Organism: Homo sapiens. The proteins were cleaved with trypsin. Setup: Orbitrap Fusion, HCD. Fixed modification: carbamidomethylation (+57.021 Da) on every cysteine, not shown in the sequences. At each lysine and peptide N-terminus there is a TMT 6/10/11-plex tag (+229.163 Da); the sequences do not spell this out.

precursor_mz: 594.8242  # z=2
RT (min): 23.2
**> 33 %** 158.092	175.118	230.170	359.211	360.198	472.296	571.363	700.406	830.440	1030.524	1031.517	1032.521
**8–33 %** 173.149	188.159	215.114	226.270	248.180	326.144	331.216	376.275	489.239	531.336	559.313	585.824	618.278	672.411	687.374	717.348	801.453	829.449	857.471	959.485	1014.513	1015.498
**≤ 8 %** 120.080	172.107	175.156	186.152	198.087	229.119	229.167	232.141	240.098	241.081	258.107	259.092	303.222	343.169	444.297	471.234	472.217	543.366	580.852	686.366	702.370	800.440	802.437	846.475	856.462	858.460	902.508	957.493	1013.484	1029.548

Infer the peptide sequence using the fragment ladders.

The precursor at m/z 594.8242, charge 2+, has a neutral mass of 1187.634 Da.

y ions read from the C-terminal end; the starting point is water plus a proton (19.018):
y1 175.118: +156.100 = R
y2 232.141: +57.023 = G
y3 360.198: +128.057 = Q
y4 489.239: +129.041 = E
y5 618.278: +129.039 = E
y6 717.348: +99.070 = V
y7 830.440: +113.092 = L/I
From the last y ion to the whole peptide (MH+): 358.20 = E with the terminal +229.16

In the b series, reading runs from the N-terminus and begins at a proton (1.007):
b1 359.211: +358.204 = E with the terminal +229.16
b2 472.296: +113.085 = L/I
b3 571.363: +99.067 = V
b4 700.406: +129.043 = E
b5 829.449: +129.043 = E
What remains between the final b ion and the whole peptide (MH+, less water)? 341.18 = an unresolved gap

Answer: the peptide is ELVEEQGR, with calculated mass 1187.635 Da. Telling L from I takes more than these masses.

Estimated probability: 0.99
Fragment annotation: {"y1-NH3": 158.092, "y1": 175.118, "y2-NH3": 215.114, "internal VE": 229.119, "cleaved tag": 230.170, "y2": 232.141, "internal EQ-H2O": 240.098, "internal EE-H2O": 241.081, "internal EQ": 258.107, "internal EE": 259.092, "a1": 331.216, "y3-NH3": 343.169, "b1": 359.211, "y3": 360.198, "a2": 444.297, "y4-H2O": 471.234, "y4-NH3": 472.217, "b2": 472.296, "y4": 489.239, "a3": 543.366, "b3": 571.363, "precursor-H2O^2": 585.824, "y5": 618.278, "a4": 672.411, "b4": 700.406, "y6": 717.348, "a5": 801.453, "b5": 829.449, "y7": 830.440}